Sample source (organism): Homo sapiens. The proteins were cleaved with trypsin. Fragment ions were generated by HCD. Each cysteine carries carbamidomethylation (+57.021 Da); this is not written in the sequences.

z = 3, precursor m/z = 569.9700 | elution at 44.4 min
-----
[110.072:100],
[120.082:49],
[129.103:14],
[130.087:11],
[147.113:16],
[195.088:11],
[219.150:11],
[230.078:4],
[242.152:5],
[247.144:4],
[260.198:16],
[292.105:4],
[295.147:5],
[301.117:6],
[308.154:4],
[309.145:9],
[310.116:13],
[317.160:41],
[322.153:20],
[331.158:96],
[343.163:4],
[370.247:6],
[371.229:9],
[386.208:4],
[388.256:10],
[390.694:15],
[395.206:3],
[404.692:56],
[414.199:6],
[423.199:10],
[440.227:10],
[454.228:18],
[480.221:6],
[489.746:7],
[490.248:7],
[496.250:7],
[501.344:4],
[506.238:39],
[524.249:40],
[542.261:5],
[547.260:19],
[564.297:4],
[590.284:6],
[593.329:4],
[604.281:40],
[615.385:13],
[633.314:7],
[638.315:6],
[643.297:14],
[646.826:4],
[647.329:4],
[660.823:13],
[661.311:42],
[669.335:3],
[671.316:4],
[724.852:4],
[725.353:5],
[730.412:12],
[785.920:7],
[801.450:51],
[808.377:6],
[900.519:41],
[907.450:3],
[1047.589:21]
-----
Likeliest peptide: HGDLTHFVAN(deam)NLQLK
Estimated confidence: secure
Molecular formula: C76H118N22O23
Calculated monoisotopic mass: 1706.8740 Da
Intensity explained: 87%
Protein match: BLOC-1-related complex subunit 6 (BORCS6, Q96GS4)
Species: Homo sapiens
Precursor neutral mass: 1706.888 Da
Explained peaks:
-----
[110.072:100] imm H,
[120.082:49] imm F,
[129.103:14] y1-H2O,
[130.087:11] y1-NH3,
[147.113:16] y1,
[195.088:11] b2,
[219.150:11] FV-CO internal,
[230.078:4] N(deam)N internal,
[242.152:5] LQ internal,
[247.144:4] FV internal,
[260.198:16] y2,
[292.105:4] b3-H2O,
[295.147:5] unassigned,
[301.117:6] AN(deam)N internal,
[308.154:4] unassigned,
[309.145:9] unassigned,
[310.116:13] b3,
[317.160:41] unassigned,
[322.153:20] b6-H2O^2,
[331.158:96] b6^2,
[343.163:4] N(deam)NL internal,
[370.247:6] y3-H2O,
[371.229:9] y3-NH3,
[386.208:4] unassigned,
[388.256:10] y3,
[390.694:15] unassigned,
[395.206:3] a4,
[404.692:56] b7^2,
[414.199:6] AN(deam)NL internal,
[423.199:10] b4,
[440.227:10] unassigned,
[454.228:18] b8^2,
[480.221:6] unassigned,
[489.746:7] b9^2,
[490.248:7] b9^2 iso1,
[496.250:7] unassigned,
[501.344:4] y4,
[506.238:39] b5-H2O,
[524.249:40] b5,
[542.261:5] unassigned,
[547.260:19] b10^2,
[564.297:4] precursor-NH3^3,
[590.284:6] unassigned,
[593.329:4] unassigned,
[604.281:40] b11^2,
[615.385:13] y5,
[633.314:7] a6,
[638.315:6] unassigned,
[643.297:14] b6-H2O,
[646.826:4] unassigned,
[647.329:4] unassigned,
[660.823:13] b12^2,
[661.311:42] b6,
[669.335:3] unassigned,
[671.316:4] unassigned,
[724.852:4] b13^2,
[725.353:5] b13^2 iso1,
[730.412:12] y6,
[785.920:7] y14^2,
[801.450:51] y7,
[808.377:6] b7,
[900.519:41] y8,
[907.450:3] b8,
[1047.589:21] y9
-----